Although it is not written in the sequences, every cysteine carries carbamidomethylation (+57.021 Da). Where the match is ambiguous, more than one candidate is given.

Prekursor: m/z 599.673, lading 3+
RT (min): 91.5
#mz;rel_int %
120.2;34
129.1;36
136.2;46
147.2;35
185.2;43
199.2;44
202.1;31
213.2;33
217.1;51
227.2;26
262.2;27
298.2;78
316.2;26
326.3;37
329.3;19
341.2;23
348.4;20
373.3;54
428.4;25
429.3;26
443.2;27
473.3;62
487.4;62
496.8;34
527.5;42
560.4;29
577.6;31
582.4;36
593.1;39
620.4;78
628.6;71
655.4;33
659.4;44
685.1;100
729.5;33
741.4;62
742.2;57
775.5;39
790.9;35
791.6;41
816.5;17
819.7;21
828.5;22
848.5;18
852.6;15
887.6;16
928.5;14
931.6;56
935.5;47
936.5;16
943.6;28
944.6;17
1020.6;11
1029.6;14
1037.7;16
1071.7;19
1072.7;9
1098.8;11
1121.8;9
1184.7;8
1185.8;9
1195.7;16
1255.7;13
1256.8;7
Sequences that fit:
- DTVLLALQDVLEPKDK: 0.99
Chemical formula: C80H137N19O27
Matched intensity: 36%
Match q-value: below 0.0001
Peak annotations: 685.1: y12++; 628.6: y11++; 741.4: y13++; 487.4: y4; 217.1: b2; 593.1: y10++; 129.1: y1-H2O; 582.4: b11-H2O++; 147.2: y1; 790.9: y14++; 729.5: y6; 943.6: y8; 262.2: y2; 316.2: b3; 429.3: b4; 828.5: y7; 1071.7: y9; 944.6: y8 isotope; 1255.7: y11; 1072.7: y9 isotope; 1184.7: y10; 1256.8: y11 isotope

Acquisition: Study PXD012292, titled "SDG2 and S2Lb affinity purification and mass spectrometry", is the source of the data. In terms of species, the sample is from Arabidopsis thaliana. Conditions of this sample: material: seedlings; time: 10 days old. The enzyme used for digestion was trypsin. Source instrument: Orbitrap Fusion. Fragment masses are of low resolution, good to about 0.5 m/z.